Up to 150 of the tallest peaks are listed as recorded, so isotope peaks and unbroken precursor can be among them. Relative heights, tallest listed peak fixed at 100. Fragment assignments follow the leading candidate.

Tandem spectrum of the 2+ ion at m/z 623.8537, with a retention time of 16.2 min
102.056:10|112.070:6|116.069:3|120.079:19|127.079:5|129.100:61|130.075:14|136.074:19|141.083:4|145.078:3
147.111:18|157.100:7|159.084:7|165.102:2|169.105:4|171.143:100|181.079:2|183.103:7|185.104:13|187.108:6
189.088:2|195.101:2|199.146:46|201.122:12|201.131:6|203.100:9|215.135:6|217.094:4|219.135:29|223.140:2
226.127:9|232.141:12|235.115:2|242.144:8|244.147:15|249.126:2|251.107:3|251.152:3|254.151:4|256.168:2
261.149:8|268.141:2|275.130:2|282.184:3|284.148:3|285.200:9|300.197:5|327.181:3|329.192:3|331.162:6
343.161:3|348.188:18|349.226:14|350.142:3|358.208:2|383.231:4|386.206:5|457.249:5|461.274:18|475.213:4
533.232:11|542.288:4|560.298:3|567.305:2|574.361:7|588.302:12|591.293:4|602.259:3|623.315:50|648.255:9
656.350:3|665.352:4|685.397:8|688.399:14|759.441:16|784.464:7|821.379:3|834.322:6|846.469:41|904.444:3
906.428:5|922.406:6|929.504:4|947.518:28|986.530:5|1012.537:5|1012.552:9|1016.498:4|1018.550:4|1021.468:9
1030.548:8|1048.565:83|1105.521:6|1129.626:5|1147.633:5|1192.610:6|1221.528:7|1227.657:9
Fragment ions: 147.111 y_1; 199.146 b_2; 282.184 b_3-H2O; 300.197 b_3; 331.162 y_3-NH3; 348.188 y_3; 383.231 b_4-H2O; 386.206 int. SANI; 461.274 y_4; 574.361 y_5; 688.399 y_6; 759.441 y_7; 846.469 y_8; 929.504 y_9-H2O; 947.518 y_9; 1030.548 y_10-H2O; 1048.565 y_10; 1129.626 y_11-H2O; 1147.633 y_11
Possible sequences:
- VVTTSANILSNK (prob. 0.99)
Mass error: -0.0 ppm | Intensity explained: 33% | Backbone bonds with an ion: 10 of 11 | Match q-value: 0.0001 | Measured neutral mass: 1245.693 Da | Order not shown by the fragments: S10-N11

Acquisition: Proteins were subjected to digestion with trypsin.